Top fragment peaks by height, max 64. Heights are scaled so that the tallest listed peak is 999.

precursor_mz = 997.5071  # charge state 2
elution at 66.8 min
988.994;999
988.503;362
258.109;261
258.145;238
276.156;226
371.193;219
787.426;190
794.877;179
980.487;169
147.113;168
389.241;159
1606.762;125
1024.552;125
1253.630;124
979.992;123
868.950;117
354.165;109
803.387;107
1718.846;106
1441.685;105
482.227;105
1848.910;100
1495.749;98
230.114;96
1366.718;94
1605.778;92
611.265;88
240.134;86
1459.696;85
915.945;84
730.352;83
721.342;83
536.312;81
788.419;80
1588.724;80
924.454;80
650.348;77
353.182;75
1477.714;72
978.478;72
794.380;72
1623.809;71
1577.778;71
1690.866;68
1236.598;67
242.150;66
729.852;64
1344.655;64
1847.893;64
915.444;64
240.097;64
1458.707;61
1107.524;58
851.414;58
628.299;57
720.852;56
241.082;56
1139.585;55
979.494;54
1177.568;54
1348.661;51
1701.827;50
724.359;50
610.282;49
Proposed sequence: QELQELNDRFANFIEK
Confidence in the match: 99%
Other contenders: none
Formula: C88H136N24O29
Observed mass: 1993.000 Da
Assigned peaks: y1 +K = 147.113 | y2 +E = 276.156 | y3 +I = 389.241 | y4 +F = 536.312 | y5 +N = 650.348 | y8 +RFA = 1024.552 | y9 +D = 1139.585 | y10 +N = 1253.630 | y11 +L = 1366.718 | y12 +E = 1495.749 | y13 +Q = 1623.809 | y14^2 +L = 868.950 | b2 +QE = 258.109 | b3 +L = 371.193 | b5 +QE = 628.299 | b11 = 1344.655 | b12 +N = 1458.707 | b12^2 = 729.852 | b13 +F = 1605.778 | b13^2 = 803.387 | b14 +I = 1718.846 | b15 +E = 1847.893 | b15^2 = 924.454 | y2-H2O = 258.145 | y10-NH3 = 1236.598 | y13-NH3 = 1606.762 | y15-NH3 = 1848.910 | b2-H2O = 240.097 | b2-NH3 = 241.082 | b3-H2O = 353.182 | b3-NH3 = 354.165 | b4-NH3 = 482.227 | b5-H2O = 610.282 | b5-NH3 = 611.265 | b6-NH3 = 724.359 | b12-NH3 = 1441.685 | b12-H2O^2 = 720.852 | b12-NH3^2 = 721.342 | b13-NH3 = 1588.724 | b13-H2O^2 = 794.380 | b13-NH3^2 = 794.877 | b14-NH3 = 1701.827 | b15-H2O^2 = 915.444 | b15-NH3^2 = 915.945 | a2 = 230.114 | a13 = 1577.778 | a14 = 1690.866 | p-H2O^2 = 988.503 | p-NH3^2 = 988.994 | LQ internal = 242.150 | b12^2+i = 730.352

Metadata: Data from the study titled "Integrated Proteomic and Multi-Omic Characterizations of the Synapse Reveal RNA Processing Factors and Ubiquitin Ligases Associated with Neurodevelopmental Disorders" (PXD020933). Species listed for the study: Homo sapiens and Mus musculus. Experimental condition: strain: hiPSC-derived induced neurons; material: induced neurons; time: 3 weeks; extract: postsynaptic density fraction. Proteolysis was carried out with trypsin. MS instrument: Q Exactive | fragmentation: HCD.